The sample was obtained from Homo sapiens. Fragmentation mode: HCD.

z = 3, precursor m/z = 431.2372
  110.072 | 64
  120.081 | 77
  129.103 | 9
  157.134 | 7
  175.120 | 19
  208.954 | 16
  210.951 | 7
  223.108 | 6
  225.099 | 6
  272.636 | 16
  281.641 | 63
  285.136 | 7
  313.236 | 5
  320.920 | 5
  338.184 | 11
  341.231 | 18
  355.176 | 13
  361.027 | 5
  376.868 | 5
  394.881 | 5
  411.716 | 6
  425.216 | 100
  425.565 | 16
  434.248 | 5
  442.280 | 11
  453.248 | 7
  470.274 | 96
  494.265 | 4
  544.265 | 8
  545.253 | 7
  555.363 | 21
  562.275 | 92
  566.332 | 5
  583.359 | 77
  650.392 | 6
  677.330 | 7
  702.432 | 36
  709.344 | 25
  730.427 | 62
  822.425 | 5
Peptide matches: {"RAIELFHSYR": "99%"}
Modifications: none
Chemical formula: C59H90N18O15
Calculated monoisotopic mass: 1290.6833 Da
Precursor error: +5.0 ppm
Explained intensity: 92%
Protein match: Tyrosine-protein phosphatase non-receptor type 9 (PTPN9, P43378)
Position in protein: 60-69
Order not fixed by the main ion series: R1-I3
What each peak is:
425.216 y3
470.274 b4
562.275 y4
120.081 imm F
583.359 b5
110.072 imm H
281.641 y4^2
730.427 b6
702.432 a6
709.344 y5
555.363 a5
175.120 y1
341.231 b3
425.565 precursor-NH3^3
272.636 y4-H2O^2
355.176 y5^2
338.184 y2
442.280 a4
544.265 y4-H2O
545.253 y4-NH3
453.248 b4-NH3
285.136 internal FH
225.099 internal HS
411.716 y6^2
822.425 y6
434.248 b7^2
313.236 a3
566.332 b5-NH3